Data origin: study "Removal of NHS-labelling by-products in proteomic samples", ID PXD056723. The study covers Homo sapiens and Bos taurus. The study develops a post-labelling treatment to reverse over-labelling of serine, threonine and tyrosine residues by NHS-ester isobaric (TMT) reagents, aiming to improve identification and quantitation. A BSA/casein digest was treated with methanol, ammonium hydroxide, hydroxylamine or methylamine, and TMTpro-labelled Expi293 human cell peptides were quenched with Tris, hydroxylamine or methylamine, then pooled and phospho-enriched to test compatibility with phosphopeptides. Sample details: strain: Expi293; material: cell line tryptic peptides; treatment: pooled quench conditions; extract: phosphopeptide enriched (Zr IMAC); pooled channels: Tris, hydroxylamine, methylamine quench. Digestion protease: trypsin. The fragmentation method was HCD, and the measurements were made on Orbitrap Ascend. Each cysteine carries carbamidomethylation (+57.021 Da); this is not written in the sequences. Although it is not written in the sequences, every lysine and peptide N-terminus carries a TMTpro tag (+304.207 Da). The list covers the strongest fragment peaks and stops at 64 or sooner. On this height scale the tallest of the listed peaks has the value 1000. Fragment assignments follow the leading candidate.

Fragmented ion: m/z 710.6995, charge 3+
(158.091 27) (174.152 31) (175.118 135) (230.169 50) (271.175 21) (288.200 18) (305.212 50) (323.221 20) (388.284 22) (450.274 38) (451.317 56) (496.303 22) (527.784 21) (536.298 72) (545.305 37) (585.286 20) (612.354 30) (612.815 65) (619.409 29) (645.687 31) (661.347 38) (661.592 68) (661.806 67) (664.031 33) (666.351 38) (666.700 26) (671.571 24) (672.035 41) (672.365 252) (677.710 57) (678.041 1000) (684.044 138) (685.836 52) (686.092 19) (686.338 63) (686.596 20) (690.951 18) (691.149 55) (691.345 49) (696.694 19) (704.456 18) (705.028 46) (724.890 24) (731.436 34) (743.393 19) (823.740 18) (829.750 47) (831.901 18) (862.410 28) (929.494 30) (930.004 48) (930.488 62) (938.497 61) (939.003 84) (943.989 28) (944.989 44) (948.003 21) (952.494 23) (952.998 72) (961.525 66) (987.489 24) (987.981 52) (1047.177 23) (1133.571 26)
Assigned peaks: y1 175.12; y2 288.20; y7 731.44; y9 961.53; y11 1133.57; b7^2 585.29; y1-NH3 158.09; y2-NH3 271.18; b5-H3PO4^2 450.27; b7-H3PO4^2 536.30; b15-H3PO4^2 929.49; precursor-H3PO4^3 678.04; precursor-NH3^3 705.03; intact tag 305.21
Sequence: RRVNS(+79.97)GDTEVGSSLLR
Confidence: 0.90
Chemical formula: C78[13C]7H150N27[15N]2O32P; Theoretical neutral mass: 2129.0915 Da; Precursor mass error: -6.9 ppm; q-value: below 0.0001